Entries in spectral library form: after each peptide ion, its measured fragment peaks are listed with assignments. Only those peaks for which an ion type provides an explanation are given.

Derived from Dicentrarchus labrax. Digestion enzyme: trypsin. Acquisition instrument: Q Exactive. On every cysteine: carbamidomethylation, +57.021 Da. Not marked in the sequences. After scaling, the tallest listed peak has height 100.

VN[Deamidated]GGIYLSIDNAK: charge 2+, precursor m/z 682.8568
1265.6353 : 14 = y12
923.4832 : 100 = y8
760.4197 : 60 = y7
647.3363 : 94 = y6
560.3066 : 24 = y5
447.2198 : 34 = y4
430.1929 : 13 = y4-NH3
343.1613 : 47 = int IDN
332.1930 : 31 = y3
315.1662 : 64 = y3-NH3
311.1348 : 14 = b4-H2O
230.0773 : 45 = int N[Deamidated]GG
215.1028 : 12 = b2
201.1233 : 18 = y2-NH3
147.1130 : 29 = y1
136.0758 : 58 = imm Y
130.0865 : 14 = y1-NH3
129.1025 : 31 = y1-H2O
Probability: 99%